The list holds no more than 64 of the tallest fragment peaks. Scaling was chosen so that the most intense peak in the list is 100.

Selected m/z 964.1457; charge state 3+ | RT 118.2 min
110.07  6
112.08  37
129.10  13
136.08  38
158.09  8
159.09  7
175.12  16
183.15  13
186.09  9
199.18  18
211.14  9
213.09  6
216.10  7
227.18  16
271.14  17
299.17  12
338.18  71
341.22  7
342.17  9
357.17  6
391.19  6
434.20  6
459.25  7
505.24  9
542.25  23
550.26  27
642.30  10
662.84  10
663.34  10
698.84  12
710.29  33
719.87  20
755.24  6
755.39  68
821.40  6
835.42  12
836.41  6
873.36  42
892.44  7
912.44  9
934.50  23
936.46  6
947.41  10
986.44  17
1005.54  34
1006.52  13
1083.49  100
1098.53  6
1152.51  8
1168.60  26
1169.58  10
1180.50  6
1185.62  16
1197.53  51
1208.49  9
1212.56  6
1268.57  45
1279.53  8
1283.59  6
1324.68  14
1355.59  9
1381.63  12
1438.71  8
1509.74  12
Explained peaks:
- y1, 175.12
- y2, 338.18
- y4, 550.26
- y5, 710.29
- y6, 873.36
- y7, 986.44
- y8, 1083.49
- y8++, 542.25
- y9, 1197.53
- y10, 1268.57
- b2, 227.18
- b7, 835.42
- b8, 934.50
- b9, 1005.54
- b10, 1168.60
- b11, 1324.68
- b11++, 662.84
- b12++, 719.87
- b13++, 755.39
- y1-NH3, 158.09
- y9-NH3, 1180.50
- a2, 199.18
- int PL-CO, 183.15
- int NA, 186.09
- int PL, 211.14
- int PD, 213.09
- int K[Formyl]N, 271.14
- int NAL, 299.17
- int K[Formyl]NA, 342.17
- int IEN, 357.17
- int YK[Formyl]N, 434.20
- int AYK[Formyl]N, 505.24
- immonium H, 110.07
- immonium Y, 136.08
- b11++ isotope, 663.34
Call: IIENLHDVAYK[Formyl]NALANPLYC[Carbamidomethyl]PDYR
Confidence: strong
Modifications: formylation on K11 and carbamidomethylation on C20 | Error: +1.1 ppm | Bond coverage: 17 of 23 | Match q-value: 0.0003 | Protein: Cytochrome b-c1 complex subunit 2, mitochondrial (Uqcrc2, Q9DB77) | Residues: 173-196 | Species: Mus musculus | Observed mass: 2889.415 Da | Order not fixed by the main ion series: E3-D7, P21-D22

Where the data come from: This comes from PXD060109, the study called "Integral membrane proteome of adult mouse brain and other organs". The sample was taken from Mus musculus. The sample: genotype: wild type; material: heart; extract: integral membrane fraction (carbonate-extracted); time: adult. Protein cleavage by trypsin.